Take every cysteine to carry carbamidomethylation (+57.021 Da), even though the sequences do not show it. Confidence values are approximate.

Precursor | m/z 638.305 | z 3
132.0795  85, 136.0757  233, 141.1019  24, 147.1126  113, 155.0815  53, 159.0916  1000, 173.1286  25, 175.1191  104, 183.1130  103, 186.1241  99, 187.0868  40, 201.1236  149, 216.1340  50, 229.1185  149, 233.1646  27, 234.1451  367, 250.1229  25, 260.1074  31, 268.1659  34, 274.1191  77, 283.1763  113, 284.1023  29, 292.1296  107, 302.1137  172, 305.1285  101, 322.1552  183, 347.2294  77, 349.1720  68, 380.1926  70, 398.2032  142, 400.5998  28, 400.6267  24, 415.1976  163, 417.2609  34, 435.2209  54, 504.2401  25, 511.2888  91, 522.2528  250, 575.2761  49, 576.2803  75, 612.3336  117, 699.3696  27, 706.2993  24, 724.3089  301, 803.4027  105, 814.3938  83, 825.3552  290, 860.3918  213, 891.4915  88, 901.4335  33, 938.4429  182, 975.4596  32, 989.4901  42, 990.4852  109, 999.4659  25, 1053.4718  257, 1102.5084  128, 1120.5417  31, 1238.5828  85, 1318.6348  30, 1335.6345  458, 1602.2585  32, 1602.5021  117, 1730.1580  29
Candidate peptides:
1. IDWYPGKDLTSN[Deamidated]SSNSK - strong
PTMs: deamidation on N12 | Molecular formula: C83H125N21O31 | Explained intensity: 67% | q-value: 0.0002 | Residues the ladder does not order: I1-D2, G6-K7, S11-N12, S14-N15
Annotated peaks: 147.1126 [y_1+]; 234.1451 [y_2+]; 435.2209 [y_4+]; 522.2528 [y_5+]; 724.3089 [y_7+]; 825.3552 [y_8+]; 938.4429 [y_9+]; 1053.4718 [y_10+]; 1238.5828 [y_12+]; 1335.6345 [y_13+]; 229.1185 [b_2+]; 415.1976 [b_3+]; 975.4596 [b_8+]; 216.1340 [y_2-H2O+]; 504.2401 [y_5-H2O+]; 706.2993 [y_7-H2O+]; 201.1236 [a_2+]; 155.0815 [int PG]; 186.1241 [int GK]; 274.1191 [int DW-CO]; 283.1763 [int PGK]; 302.1137 [int DW]; 398.2032 [int PGKD]; 511.2888 [int PGKDL]; 612.3336 [int PGKDLT]; 136.0757 [imm. Y]; 159.0916 [imm. W]

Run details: Organism: Schistosoma mansoni. Conditions of this sample: material: esophageal fragment; time: adult, 45 days after mouse infection. The peptides result from digestion with trypsin.